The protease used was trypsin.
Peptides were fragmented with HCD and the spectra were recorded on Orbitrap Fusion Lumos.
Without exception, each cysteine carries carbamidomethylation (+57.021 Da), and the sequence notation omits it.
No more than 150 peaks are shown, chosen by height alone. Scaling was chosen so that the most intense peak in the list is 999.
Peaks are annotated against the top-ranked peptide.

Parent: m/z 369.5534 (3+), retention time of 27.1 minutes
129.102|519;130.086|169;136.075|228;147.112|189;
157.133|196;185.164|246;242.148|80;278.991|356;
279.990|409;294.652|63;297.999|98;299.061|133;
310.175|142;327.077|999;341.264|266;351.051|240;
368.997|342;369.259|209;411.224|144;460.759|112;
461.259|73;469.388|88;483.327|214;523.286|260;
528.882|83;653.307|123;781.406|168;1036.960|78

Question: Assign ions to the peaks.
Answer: y1 at 147.112, y2 at 310.175, y5 at 653.307, y6 at 781.406, y1-H2O at 129.102, y1-NH3 at 130.086, a2 at 185.164, immonium Y at 136.075

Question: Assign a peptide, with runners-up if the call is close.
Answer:
* VLLKDDLYK [firm, 99%]

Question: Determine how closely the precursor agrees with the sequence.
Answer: +0.1 ppm, based on a calculated m/z of 369.5534.

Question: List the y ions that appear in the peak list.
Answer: y1, y2, y5 and y6.

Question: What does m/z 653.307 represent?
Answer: The peak at m/z 653.307 is assigned to y5, which represents the last 5 residues (DDLYK), charge 1+.